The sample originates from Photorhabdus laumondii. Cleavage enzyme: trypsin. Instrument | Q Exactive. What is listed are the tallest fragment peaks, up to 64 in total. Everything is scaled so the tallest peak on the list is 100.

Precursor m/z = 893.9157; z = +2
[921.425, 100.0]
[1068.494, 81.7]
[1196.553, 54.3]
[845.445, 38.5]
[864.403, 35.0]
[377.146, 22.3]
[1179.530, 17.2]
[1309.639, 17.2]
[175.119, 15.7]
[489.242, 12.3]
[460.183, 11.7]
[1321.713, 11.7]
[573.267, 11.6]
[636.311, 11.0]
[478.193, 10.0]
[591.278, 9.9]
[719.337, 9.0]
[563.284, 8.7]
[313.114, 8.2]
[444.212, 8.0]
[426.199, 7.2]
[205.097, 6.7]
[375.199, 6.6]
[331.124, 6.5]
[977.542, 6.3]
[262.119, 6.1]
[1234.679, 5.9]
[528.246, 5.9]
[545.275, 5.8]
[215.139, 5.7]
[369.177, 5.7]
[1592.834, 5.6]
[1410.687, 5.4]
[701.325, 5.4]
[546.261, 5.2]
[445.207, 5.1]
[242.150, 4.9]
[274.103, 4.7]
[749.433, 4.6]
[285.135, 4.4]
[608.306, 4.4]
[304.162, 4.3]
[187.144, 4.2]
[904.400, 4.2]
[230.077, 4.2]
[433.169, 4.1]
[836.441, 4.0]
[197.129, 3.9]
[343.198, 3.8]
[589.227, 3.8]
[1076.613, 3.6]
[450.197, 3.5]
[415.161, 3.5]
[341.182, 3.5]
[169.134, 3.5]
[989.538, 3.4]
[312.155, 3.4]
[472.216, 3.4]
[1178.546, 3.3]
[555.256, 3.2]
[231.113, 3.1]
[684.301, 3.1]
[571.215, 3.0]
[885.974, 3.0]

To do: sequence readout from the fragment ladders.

Taking the precursor at m/z 893.9157 with its charge of 2+, we get a neutral mass of 1785.817 Da.

y series from the C-terminal end, starting value H2O + H+ (19.018):
y1 175.119: +156.101 = R
y2 304.162: +129.043 = E
y3 375.199: +71.037 = A
y4 489.242: +114.043 = N
y5 636.311: +147.069 = F
y7 864.403: +228.092 = maybe D + L/I, or E + V, or M + P, or N + N; order not shown
y8 921.425: +57.022 = G
y9 1068.494: +147.069 = F
y10 1196.553: +128.059 = Q
y11 1309.639: +113.086 = L/I
y12 1410.687: +101.048 = T
Subtract the last y ion from the whole peptide (MH+): 376.14 = an unread stretch

b series, N-terminal end first, starting from the mass of a proton (1.007):
b2 205.097: +204.090 = maybe F + G; order not shown
b3 262.119: +57.022 = G
b4 377.146: +115.027 = D
b5 478.193: +101.047 = T
b6 591.278: +113.085 = L/I
b7 719.337: +128.059 = Q

These singly charged ions give only part of the sequence: <204.090>GDTLQFG<228.092>FNAER. L = Leu or Ile.

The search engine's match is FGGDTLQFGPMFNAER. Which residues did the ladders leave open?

204.090: FG, 204.090 by calculation
228.092: PM, 228.093 by calculation
Its calculated mass is 1785.814 Da, and the precursor gives 1785.817.

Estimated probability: 99%
Fragment ions: y1 = 175.119 | y2 = 304.162 | y3 = 375.199 | y4 = 489.242 | y5 = 636.311 | y7 = 864.403 | y8 = 921.425 | y9 = 1068.494 | y10 = 1196.553 | y11 = 1309.639 | y12 = 1410.687 | b2 = 205.097 | b3 = 262.119 | b4 = 377.146 | b5 = 478.193 | b6 = 591.278 | b7 = 719.337 | y4-NH3 = 472.216 | y8-NH3 = 904.400 | y10-H2O = 1178.546 | y10-NH3 = 1179.530 | b5-H2O = 460.183 | b6-H2O = 573.267 | b7-H2O = 701.325 | a5 = 450.197 | a6 = 563.284 | TL-CO internal = 187.144 | TL-H2O internal = 197.129 | TL internal = 215.139 | GGD internal = 230.077 | LQ internal = 242.150 | GDT internal = 274.103 | GGDT internal = 331.124 | TLQ internal = 343.198